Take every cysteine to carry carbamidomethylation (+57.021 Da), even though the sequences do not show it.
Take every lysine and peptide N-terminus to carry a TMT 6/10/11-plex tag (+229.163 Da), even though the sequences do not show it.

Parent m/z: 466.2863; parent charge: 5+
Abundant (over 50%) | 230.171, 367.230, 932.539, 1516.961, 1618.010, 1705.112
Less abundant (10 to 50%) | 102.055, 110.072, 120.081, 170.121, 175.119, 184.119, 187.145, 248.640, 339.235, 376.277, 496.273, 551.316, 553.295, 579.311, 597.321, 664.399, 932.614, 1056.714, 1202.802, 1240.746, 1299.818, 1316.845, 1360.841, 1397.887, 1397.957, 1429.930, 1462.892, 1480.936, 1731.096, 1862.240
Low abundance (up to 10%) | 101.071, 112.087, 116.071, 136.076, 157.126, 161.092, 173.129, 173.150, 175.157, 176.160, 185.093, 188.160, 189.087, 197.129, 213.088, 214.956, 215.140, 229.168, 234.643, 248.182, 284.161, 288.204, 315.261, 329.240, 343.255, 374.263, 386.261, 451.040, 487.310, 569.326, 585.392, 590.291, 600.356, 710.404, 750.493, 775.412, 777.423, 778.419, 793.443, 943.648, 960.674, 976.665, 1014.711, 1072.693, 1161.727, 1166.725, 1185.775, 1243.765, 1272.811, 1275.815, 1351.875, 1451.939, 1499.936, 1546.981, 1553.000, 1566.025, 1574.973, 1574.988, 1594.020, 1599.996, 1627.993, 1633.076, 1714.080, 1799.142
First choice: HETLTSLNLEKKAR
Confidence in the match: 0.99
Other candidates: -
Mods: only the fixed ones | Formula: C94[13C]12H182N25[15N]3O29 | Monoisotopic mass: 2326.3941 Da | Precursor error: +0.4 ppm | Intensity explained: 52% | Backbone bonds with an ion: 10 of 13 | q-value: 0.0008 | Taxon: Homo sapiens | Measured neutral mass: 2326.395 Da
Explained peaks: 102.06: Imm-E, 110.07: Imm-H, 112.09: Imm-R-NH3, 161.09: int(TS-CO), 175.12: y1, 184.12: b1++, 187.15: int(TL-CO), 189.09: int(TS), 197.13: int(TL-H2O), 215.14: int(TL), 230.17: intact tag, 248.64: b2++, 339.24: a1, 367.23: b1, 487.31: int(EK), 496.27: b2, 569.33: a3, 579.31: b3-H2O, 597.32: b3, 710.40: b4, 793.44: b5-H2O, 943.65: y4-NH3, 960.67: y4, 1072.69: y5-NH3, 1185.78: y6-NH3, 1202.80: y6, 1299.82: y7-NH3, 1316.85: y7, 1429.93: y8, 1499.94: y9-NH3, 1516.96: y9, 1600.00: y10-H2O, 1618.01: y10, 1714.08: y11-NH3, 1731.10: y11

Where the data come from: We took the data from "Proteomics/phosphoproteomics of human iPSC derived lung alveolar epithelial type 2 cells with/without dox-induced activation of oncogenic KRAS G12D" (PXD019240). The sample was taken from Homo sapiens. Conditions of this sample: strain: iPSC line with NKX2-1 GFP and SFTPC tdTomato reporters; material: iPSC-derived alveolar epithelial type 2 cells; genotype: doxycycline-inducible KRAS G12D in AAVS1; extract: whole proteome; tmt mix: doxycycline vs vehicle. Digestion protease: trypsin. Acquisition instrument: Q Exactive HF-X. These are deconvoluted peaks, so an ion of higher charge, the precursor included, can appear at its 1+ m/z.